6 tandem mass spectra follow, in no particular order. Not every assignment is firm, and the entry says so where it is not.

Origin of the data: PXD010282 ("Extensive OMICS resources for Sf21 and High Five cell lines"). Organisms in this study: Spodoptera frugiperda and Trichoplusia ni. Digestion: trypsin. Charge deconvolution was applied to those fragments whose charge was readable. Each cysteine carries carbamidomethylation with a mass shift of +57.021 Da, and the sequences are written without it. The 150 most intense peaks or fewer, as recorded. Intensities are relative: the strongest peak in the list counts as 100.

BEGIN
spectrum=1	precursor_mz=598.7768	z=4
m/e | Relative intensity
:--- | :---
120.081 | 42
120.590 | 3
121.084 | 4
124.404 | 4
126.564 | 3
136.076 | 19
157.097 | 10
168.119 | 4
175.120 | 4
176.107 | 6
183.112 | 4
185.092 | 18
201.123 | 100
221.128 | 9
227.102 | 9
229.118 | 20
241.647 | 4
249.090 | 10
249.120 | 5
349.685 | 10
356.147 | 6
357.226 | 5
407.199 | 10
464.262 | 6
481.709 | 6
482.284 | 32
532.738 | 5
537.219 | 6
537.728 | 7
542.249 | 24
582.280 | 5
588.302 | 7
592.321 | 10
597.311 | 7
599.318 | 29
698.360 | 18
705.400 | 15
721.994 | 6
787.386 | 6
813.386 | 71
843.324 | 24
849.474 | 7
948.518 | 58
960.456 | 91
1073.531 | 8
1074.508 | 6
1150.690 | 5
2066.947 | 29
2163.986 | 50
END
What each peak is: 175.120: y1 | 482.284: y4 | 241.647: y4^2 | 698.360: y6 | 349.685: y6^2 | 813.386: y7 | 407.199: y7^2 | 960.456: y8 | 1073.531: y9 | 2066.947: y17 | 2163.986: y18 | 721.994: y18^3 | 229.118: b2 | 201.123: a2 | 157.097: int(PS-28) | 185.092: int(PS) | 120.081: immonium F | 136.076: immonium Y | 121.084: immonium F iso1
Likeliest peptide: DLPSYDEHNFTLFN[Deamidated]TDHGIR (90%)
Mods: deamidation on N14; Calculated monoisotopic mass: 2391.0768 Da; Precursor mass error: +0.6 ppm; Bonds covered: 8 of 19; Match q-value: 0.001

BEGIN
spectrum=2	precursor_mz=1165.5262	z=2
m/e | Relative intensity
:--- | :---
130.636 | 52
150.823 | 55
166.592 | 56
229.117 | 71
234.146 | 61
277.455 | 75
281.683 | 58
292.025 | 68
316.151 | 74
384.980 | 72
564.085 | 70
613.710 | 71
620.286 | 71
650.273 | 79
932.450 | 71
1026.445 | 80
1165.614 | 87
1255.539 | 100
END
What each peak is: 234.146: y2 | 620.286: y6 | 1026.445: y9 | 229.117: b2 | 316.151: b3
Likeliest peptide: LDSIDSENTVLDYNEGDDVSK with an M+2 precursor (90%)
Mods: none; Calculated monoisotopic mass: 2327.0289 Da; Bonds covered: 5 of 20; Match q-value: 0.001

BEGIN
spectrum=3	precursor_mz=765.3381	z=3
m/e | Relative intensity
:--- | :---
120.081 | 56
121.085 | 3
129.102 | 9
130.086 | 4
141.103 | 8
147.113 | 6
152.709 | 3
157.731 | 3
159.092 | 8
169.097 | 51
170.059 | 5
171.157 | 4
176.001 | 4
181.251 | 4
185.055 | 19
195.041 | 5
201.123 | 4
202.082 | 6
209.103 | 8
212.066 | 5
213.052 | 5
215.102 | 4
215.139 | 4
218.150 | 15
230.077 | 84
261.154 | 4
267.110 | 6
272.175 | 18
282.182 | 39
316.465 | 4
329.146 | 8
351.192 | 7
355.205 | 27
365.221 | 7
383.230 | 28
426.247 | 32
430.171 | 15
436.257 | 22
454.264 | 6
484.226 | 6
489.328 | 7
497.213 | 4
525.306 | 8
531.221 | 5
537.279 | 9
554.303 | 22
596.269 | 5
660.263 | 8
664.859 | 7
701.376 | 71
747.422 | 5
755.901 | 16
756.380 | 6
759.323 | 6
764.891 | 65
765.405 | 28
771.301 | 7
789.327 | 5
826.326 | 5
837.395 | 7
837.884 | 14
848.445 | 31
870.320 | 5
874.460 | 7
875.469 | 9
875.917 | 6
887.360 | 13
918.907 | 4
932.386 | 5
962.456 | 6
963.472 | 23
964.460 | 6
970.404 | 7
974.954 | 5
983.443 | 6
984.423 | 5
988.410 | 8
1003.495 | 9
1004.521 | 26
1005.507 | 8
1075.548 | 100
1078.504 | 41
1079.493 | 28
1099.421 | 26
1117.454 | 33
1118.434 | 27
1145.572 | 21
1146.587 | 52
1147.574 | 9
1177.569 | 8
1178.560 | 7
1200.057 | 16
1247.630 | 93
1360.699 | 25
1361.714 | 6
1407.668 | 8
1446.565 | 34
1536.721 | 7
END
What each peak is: 147.113: y1 | 218.150: y2 | 355.205: y3 | 426.247: y4 | 554.303: y5 | 701.376: y6 | 351.192: y6^2 | 848.445: y7 | 963.472: y8 | 1078.504: y9 | 1177.569: y10 | 1407.668: y12 | 1536.721: y13 | 837.395: y14^2 | 918.907: y15^2 | 983.443: y16^2 | 230.077: b2 | 329.146: b3 | 887.360: b7 | 988.410: b8 | 1117.454: b9 | 1446.565: b12 | 970.404: b16^2 | 129.102: y1-18 | 130.086: y1-17 | 201.123: y2-17 | 537.279: y5-17 | 212.066: b2-18 | 213.052: b2-17 | 870.320: b7-17 | 1099.421: b9-18 | 202.082: a2 | 759.323: parent-18^3 | 209.103: int(AH) | 215.102: int(VD) | 267.110: int(HE) | 430.171: int(EYH) | 531.221: int(YHET) | 120.081: immonium F | 121.085: immonium F iso1
Likeliest peptide: N[Deamidated]NVEYHETEVDDFFQAHAK (60%); alternatively NN[Deamidated]VEYHETEVDDFFQAHAK (40%)
These differ only in where the modification sits.

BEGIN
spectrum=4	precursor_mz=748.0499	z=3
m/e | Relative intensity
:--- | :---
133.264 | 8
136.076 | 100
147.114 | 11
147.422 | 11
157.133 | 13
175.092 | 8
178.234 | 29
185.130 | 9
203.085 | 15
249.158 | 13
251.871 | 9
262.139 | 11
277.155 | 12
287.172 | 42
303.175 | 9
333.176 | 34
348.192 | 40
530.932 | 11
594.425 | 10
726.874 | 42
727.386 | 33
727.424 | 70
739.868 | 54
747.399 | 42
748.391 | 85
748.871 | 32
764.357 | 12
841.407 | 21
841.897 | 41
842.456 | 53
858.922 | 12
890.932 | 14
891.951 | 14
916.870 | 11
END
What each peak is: 147.114: y1 | 262.139: y2 | 333.176: y3 | 842.456: y8 | 841.407: y15^2 | 890.932: y16^2 | 185.130: b2 | 348.192: b3 | 727.386: y7-18 | 727.424: b7-18 | 739.868: b13-18^2 | 157.133: a2 | 249.158: int(YL-28) | 277.155: int(YL) | 136.076: immonium Y
Likeliest peptide: LAYLVGQNM[Oxidation]HQQPAEVLADK with an M+1 precursor (90%)
Mods: oxidation on M9; Calculated monoisotopic mass: 2240.1260 Da; Bonds covered: 8 of 19; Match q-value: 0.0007

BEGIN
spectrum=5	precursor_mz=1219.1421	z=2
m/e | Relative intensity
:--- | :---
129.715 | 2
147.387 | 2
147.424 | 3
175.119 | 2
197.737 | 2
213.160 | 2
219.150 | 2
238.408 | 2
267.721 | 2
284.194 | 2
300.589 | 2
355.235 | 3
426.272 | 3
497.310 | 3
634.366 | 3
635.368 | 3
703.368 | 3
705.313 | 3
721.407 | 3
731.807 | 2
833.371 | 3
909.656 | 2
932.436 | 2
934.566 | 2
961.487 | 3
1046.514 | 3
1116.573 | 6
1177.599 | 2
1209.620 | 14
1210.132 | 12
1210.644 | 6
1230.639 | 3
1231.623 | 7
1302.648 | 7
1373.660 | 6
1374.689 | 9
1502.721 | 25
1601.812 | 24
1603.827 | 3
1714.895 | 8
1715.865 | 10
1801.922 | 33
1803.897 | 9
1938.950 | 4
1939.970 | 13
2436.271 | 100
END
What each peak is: 175.119: y1 | 705.313: y7 | 833.371: y8 | 932.436: y9 | 1116.573: y11 | 1302.648: y13 | 1373.660: y14 | 1502.721: y15 | 1601.812: y16 | 1714.895: y17 | 1801.922: y18 | 1938.950: y19 | 213.160: b2 | 284.194: b3 | 355.235: b4 | 426.272: b5 | 497.310: b6 | 634.366: b7 | 721.407: b8 | 961.487: y19-17^2 | 1209.620: parent-17^2 | 635.368: b7 iso1 | 1210.132: parent-17^2 iso1 | 1210.644: parent-17^2 iso2
Likeliest peptide: LVAAAAHSLVEAAN[Deamidated]ALVQGAGSEER with an M+2 precursor (90%)
Mods: deamidation on N14; Calculated monoisotopic mass: 2434.2452 Da; Bonds covered: 16 of 24

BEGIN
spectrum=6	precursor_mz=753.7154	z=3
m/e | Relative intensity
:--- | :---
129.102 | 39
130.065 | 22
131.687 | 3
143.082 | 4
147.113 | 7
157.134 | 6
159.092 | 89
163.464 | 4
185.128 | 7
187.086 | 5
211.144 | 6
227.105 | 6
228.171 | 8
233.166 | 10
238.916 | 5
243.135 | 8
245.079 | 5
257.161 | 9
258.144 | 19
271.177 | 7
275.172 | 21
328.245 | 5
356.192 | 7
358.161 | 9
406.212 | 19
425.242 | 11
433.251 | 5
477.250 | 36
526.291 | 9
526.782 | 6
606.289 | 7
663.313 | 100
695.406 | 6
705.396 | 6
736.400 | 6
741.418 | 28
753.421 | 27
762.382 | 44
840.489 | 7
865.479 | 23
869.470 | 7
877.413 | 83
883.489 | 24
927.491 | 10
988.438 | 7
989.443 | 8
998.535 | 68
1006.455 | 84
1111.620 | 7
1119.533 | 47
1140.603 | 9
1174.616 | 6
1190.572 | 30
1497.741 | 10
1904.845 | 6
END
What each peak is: 147.113: y1 | 275.172: y2 | 406.212: y3 | 477.250: y4 | 606.289: y5 | 663.313: y6 | 762.382: y7 | 877.413: y8 | 1006.455: y9 | 1119.533: y10 | 1190.572: y11 | 143.082: b1 | 271.177: b2 | 695.406: b6 | 883.489: b8 | 1140.603: b10 | 129.102: y1-18 | 257.161: y2-18 | 258.144: y2-17 | 988.438: y9-18 | 865.479: b8-18 | 157.134: int(AL-28) | 185.128: int(AL) | 211.144: int(PL) | 243.135: int(LE) | 245.079: int(ED) | 358.161: int(LED) | 425.242: int(PLVD) | 159.092: immonium W | 989.443: y9-18 iso1
Likeliest peptide: [Carbamyl]-VKPLVDSTWALEDVGEAMQK (45%)